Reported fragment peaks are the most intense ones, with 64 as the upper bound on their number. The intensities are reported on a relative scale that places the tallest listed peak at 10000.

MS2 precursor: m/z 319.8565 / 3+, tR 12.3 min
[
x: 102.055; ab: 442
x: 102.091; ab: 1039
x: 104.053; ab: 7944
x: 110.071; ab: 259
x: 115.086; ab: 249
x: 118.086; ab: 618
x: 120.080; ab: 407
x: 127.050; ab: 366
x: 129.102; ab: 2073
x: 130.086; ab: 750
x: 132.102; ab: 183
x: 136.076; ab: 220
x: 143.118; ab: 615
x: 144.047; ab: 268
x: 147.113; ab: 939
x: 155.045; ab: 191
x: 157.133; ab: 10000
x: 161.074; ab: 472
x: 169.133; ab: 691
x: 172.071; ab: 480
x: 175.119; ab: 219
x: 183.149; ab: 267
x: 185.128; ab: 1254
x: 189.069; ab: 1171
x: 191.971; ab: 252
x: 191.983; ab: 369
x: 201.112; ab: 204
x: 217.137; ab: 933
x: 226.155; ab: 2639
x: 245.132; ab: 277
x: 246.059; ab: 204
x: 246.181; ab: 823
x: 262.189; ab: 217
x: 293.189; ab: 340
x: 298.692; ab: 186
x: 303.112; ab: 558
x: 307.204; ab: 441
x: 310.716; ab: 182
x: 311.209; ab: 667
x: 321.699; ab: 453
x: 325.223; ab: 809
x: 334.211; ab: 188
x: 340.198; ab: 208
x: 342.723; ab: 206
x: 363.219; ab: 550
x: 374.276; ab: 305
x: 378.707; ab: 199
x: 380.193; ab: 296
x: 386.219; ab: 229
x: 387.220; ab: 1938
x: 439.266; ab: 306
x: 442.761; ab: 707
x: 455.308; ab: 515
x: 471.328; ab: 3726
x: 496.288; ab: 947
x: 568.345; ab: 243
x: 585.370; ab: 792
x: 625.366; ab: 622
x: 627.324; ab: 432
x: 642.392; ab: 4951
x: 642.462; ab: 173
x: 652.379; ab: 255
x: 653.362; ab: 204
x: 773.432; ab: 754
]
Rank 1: AIMGNPKVK - 99%
PTMs: none | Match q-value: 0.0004 | Stretches of unproven order: A1-I2
Annotated peaks: 104.053 (imm. M); 129.102 (y1-H2O); 130.086 (y1-NH3); 147.113 (y1); 157.133 (a2); 161.074 (internal MG-CO); 172.071 (internal GN); 185.128 (b2); 189.069 (internal MG); 217.137 (internal IM-CO); 226.155 (internal PK); 245.132 (internal IM); 246.181 (y2); 293.189 (y5++); 303.112 (internal MGN); 321.699 (y6++); 325.223 (internal PKV); 340.198 (internal NPK); 374.276 (y3); 378.707 (y7-NH3++); 387.220 (y7++); 439.266 (internal NPKV); 471.328 (y4); 568.345 (y5-NH3); 585.370 (y5); 625.366 (y6-NH3); 642.392 (y6); 773.432 (y7)

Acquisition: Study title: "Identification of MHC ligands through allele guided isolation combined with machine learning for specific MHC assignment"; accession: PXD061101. The biological material was derived from Homo sapiens. The samples were not digested with a protease. Instrument = Q Exactive; fragmentation = HCD.